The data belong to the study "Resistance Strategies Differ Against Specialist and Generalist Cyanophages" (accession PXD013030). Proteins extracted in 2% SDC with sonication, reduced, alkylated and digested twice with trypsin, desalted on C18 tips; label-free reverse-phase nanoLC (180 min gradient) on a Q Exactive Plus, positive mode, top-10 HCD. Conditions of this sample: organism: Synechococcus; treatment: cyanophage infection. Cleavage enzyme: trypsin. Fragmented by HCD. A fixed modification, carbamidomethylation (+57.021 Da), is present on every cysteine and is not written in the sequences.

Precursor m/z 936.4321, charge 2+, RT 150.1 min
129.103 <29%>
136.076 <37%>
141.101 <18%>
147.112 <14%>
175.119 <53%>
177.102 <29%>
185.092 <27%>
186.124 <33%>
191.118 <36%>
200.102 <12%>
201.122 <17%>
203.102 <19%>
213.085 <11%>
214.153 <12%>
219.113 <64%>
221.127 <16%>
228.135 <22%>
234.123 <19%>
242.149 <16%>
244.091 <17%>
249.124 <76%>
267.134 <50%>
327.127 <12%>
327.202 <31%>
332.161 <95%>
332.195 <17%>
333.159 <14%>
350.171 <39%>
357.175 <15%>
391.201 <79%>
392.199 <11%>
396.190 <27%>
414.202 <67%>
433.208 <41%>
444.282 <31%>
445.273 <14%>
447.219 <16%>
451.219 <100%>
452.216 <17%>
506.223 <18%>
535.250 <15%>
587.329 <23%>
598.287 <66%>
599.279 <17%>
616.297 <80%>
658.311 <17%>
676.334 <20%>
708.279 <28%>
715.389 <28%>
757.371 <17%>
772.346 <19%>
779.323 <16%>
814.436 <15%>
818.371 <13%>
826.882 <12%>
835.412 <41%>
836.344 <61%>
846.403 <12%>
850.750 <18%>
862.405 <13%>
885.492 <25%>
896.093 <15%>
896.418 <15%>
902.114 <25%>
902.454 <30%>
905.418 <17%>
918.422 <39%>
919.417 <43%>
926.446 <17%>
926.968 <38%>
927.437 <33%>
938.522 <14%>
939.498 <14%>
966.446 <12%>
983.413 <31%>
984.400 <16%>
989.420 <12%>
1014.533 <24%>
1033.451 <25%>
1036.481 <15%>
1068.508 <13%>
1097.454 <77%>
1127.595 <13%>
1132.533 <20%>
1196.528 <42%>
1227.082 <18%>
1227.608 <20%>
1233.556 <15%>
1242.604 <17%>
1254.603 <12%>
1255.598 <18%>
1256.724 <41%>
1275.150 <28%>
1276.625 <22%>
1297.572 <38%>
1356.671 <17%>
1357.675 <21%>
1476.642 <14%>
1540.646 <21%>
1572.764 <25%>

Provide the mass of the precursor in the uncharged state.
The calculation (m/z − 1.00728) × 2 returns 1870.850 Da.

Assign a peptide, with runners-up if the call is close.
AFIDQTVNFGASDDPM(+15.99)K 99%

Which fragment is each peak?
147.11: y(1)
391.20: y(3)
506.22: y(4)
708.28: y(6)
779.32: y(7)
836.34: y(8)
983.41: y(9)
1097.45: y(10)
1196.53: y(11)
1297.57: y(12)
1540.65: y(14)
219.11: b(2)
332.20: b(3)
447.22: b(4)
676.33: b(6)
129.10: y(1)-H2O
327.20: y(3)-CH4SO
772.35: y(8)-CH4SO
919.42: y(9)-CH4SO
1033.45: y(10)-CH4SO
818.37: y(15)-H2O²⁺
658.31: b(6)-H2O
191.12: a(2)
927.44: parent-H2O²⁺
357.18: internal IDQ

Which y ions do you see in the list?
y1, y3, y4, y6, y7, y8, y9, y10, y11, y12 and y14.

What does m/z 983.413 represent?
m/z 983.413 is identified as y(9), representing the last 9 residues (FGASDDPMK), charge 1+.

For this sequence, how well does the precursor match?
theoretical_mz=936.4276; error=+4.8 ppm.